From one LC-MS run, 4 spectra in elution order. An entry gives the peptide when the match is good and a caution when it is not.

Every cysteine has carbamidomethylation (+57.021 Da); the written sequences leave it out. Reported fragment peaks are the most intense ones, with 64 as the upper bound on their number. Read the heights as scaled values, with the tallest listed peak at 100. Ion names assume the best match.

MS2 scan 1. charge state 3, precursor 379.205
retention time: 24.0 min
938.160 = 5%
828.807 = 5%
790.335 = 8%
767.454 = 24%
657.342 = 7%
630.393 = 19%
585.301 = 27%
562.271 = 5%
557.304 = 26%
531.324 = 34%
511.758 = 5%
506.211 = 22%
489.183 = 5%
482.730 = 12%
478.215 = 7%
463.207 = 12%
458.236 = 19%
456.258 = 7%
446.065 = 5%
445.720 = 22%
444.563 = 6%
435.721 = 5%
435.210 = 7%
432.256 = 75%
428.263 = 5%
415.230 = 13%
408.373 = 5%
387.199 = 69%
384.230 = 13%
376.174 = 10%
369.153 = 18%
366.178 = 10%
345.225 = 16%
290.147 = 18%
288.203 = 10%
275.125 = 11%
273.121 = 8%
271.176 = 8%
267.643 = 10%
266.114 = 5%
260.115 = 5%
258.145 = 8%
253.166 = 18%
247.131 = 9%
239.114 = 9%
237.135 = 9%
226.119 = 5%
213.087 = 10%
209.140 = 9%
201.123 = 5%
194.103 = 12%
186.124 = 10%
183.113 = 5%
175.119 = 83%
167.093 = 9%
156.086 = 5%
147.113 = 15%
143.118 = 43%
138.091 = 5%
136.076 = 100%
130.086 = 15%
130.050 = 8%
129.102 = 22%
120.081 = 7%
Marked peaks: 175.12 is y1; 288.20 is y2; 345.23 is y3; 432.26 is y4; 531.32 is y5; 630.39 is y6; 767.45 is y7; 384.23 is y7(2+); 369.15 is b3; 506.21 is b4; 271.18 is y2-17; 415.23 is y4-17; 478.22 is a4; 258.15 is int SGL; 376.17 is int THH
ID: [+43.0058]-STHHVVSGLR - 99%

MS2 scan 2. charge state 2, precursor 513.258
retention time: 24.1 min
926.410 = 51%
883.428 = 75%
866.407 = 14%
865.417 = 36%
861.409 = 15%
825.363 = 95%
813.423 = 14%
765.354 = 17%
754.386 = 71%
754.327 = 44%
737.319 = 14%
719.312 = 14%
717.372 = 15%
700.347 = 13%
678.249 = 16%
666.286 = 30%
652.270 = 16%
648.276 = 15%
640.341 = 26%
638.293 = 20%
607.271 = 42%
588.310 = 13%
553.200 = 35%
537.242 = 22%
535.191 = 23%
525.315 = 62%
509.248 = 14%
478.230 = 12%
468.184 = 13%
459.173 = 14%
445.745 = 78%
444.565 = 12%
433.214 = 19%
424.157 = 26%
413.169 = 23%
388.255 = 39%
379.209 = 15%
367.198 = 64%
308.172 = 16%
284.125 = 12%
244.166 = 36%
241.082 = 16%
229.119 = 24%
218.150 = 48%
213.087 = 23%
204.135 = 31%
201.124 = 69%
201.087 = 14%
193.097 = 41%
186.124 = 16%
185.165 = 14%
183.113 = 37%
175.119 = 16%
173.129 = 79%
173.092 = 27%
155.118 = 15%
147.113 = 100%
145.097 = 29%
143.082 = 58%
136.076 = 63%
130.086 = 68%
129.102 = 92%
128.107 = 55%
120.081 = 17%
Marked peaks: 147.11 is y1; 218.15 is y2; 388.26 is y4; 525.32 is y5; 640.34 is y6; 754.39 is y7; 883.43 is y8; 143.08 is b1; 129.10 is y1-18; 130.09 is y1-17; 201.12 is y2-17; 865.42 is y8-18; 866.41 is y8-17; 433.21 is y8-18(2+); 678.25 is b6-17; 308.17 is int HGI; 379.21 is int HGIA; 424.16 is int NDHG
ID: [+43.0058]-VENDHGIAK - 90%

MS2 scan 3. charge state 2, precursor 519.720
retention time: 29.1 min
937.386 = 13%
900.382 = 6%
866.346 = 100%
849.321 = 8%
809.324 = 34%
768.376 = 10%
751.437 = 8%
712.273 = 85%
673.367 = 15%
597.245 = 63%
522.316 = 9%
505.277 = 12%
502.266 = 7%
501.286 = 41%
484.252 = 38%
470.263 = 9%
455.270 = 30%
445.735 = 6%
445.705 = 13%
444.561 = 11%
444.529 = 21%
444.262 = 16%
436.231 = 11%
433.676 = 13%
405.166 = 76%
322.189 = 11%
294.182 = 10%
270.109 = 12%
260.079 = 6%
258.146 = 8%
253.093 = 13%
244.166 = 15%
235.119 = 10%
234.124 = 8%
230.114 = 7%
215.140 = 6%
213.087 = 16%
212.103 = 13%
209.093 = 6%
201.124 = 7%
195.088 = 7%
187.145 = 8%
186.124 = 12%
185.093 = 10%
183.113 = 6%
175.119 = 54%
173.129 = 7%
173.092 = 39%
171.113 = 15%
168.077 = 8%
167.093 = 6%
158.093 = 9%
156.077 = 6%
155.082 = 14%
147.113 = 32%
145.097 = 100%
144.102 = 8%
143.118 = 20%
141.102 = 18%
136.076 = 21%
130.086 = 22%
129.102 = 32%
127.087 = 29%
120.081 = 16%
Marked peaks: 175.12 is y1; 322.19 is y2; 597.25 is y4; 712.27 is y5; 809.32 is y6; 405.17 is y6(2+); 866.35 is y7; 433.68 is y7(2+); 937.39 is y8; 173.09 is b2; 230.11 is b3; 158.09 is y1-17; 849.32 is y7-17; 155.08 is b2-18; 212.10 is b3-18; 145.10 is a2; 185.09 is int PD-28; 213.09 is int PD; 270.11 is int GPD; 120.08 is imm F
ID: TAGPDCN[+0.9840]FR - 99%

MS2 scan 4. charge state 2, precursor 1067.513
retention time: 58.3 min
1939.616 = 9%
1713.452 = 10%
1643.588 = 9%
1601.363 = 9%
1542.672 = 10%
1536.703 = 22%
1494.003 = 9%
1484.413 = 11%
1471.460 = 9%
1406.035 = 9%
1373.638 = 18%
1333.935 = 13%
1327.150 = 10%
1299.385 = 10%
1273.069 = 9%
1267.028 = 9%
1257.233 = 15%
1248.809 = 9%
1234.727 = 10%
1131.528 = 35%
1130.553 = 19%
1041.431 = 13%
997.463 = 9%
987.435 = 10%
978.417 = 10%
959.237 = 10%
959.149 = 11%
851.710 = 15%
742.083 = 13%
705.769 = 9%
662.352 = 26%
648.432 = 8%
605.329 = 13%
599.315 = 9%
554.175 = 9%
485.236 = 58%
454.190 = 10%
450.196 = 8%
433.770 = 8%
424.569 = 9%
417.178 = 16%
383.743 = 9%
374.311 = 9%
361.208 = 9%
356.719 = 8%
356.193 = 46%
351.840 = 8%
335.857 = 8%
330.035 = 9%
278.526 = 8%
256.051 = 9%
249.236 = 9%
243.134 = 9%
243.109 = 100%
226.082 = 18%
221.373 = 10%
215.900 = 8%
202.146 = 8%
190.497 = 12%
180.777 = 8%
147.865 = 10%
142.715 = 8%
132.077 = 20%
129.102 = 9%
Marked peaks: 361.21 is y3; 605.33 is y5; 662.35 is y6; 1130.55 is y10; 1373.64 is y12; 1536.70 is y13; 243.11 is b2; 356.19 is b3; 485.24 is b4; 129.10 is y1-18; 226.08 is b2-17; 987.44 is b8-17; 417.18 is int GPFD
ID: NQLEIYN[+0.9840]QPNQEGPFDVK - 40%; NQLEIYNQ[+0.9840]PNQEGPFDVK - 25%; NQLEIYNQPN[+0.9840]QEGPFDVK - 25%; NQLEIYNQPNQ[+0.9840]EGPFDVK - 10%

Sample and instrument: Sample species: Homo sapiens. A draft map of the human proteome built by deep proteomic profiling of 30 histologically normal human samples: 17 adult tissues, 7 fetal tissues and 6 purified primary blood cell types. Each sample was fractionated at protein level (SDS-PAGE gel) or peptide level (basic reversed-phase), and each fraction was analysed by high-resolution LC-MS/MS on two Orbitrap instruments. Experimental condition: clinical group: histologically normal; time: adult; material: heart; extract: basic reversed-phase peptide fractionation; method: basic reversed-phase fractionation, LTQ Orbitrap Elite; fraction: 14. Proteins were subjected to digestion with trypsin. Fragmentation = HCD.